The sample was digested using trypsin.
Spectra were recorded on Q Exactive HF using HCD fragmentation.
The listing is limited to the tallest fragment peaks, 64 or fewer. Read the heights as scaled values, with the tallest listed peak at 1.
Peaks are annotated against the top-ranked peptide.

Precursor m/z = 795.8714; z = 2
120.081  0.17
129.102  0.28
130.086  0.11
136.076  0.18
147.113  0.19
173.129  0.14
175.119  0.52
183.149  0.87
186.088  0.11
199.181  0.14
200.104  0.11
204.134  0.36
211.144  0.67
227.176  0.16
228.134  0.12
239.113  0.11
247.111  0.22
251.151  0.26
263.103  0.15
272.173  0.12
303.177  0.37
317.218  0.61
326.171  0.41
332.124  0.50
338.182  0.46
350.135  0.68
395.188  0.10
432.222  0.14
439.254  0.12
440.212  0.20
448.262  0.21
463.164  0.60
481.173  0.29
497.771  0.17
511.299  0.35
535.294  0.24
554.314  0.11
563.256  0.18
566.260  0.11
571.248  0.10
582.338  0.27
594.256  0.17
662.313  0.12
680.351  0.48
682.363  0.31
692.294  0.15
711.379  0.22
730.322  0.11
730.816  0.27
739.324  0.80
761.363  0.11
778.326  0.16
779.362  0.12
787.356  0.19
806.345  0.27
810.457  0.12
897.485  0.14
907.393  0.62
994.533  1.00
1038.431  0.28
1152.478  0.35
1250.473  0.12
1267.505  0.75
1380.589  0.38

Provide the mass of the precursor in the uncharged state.
The expression (m/z − 1.00728) × 2 evaluates to 1589.728 Da.

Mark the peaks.
175.119 (y1) | 183.149 (a2) | 211.144 (b2) | 303.177 (y2) | 326.171 (int PID) | 432.222 (y3) | 439.254 (b4) | 440.212 (int PIDN) | 563.256 (y4) | 730.322 (y12-H2O++) | 730.816 (y12-NH3++) | 739.324 (y12++) | 787.356 (precursor-NH3++) | 806.345 (y6) | 907.393 (y7) | 1038.431 (y8) | 1152.478 (y9) | 1250.473 (y10-NH3) | 1267.505 (y10) | 1380.589 (y11)

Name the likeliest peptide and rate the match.
IPIDNMTNEMEQR (secure, 99%)

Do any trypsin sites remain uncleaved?
Zero.

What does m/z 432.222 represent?
mz=432.222; ion=y3; description=the last 3 residues (EQR), charge 1+

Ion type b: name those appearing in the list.
b2 and b4.